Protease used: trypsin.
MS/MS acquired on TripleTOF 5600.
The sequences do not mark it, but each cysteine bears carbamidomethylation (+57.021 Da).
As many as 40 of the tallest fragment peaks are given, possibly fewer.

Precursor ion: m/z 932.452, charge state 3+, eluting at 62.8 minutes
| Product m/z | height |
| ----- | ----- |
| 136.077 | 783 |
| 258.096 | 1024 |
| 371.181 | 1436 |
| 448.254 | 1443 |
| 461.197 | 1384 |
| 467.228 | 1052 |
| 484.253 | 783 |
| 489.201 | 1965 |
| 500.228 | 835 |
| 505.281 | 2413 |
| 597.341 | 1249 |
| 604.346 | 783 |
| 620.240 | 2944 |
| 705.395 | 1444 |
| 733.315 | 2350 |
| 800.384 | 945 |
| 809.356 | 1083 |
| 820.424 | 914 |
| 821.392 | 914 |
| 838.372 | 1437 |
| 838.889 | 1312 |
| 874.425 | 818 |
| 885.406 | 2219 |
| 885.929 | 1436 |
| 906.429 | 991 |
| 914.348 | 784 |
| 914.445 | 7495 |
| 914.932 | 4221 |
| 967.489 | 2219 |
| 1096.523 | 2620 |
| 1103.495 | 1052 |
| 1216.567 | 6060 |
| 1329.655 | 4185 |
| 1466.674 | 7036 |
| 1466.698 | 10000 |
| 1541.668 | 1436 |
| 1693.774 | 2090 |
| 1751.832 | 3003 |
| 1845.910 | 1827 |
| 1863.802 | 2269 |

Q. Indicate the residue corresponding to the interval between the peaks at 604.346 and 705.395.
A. The interval measures 101.049 and matches threonine (T), residue mass 101.048.

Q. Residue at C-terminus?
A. Arginine (R)

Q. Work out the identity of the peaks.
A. 1466.698 = y13 | 1216.567 = b10 | 1329.655 = b11 | 620.240 = b5 | 1096.523 = y10 | 505.281 = y5 | 733.315 = b6 | 967.489 = y9 | 489.201 = b4 | 705.395 = y7 | 448.254 = y4 | 1103.495 = b9 | 820.424 = y8 | 136.077 = imm(Y) | 484.253 = y9^2 | 604.346 = y6

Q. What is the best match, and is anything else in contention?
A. (pyro)-QVDYMIQQNLIPCIEFDTVGSVSR
Posterior probability: 99%

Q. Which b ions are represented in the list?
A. b4, b5, b6, b9, b10 and b11.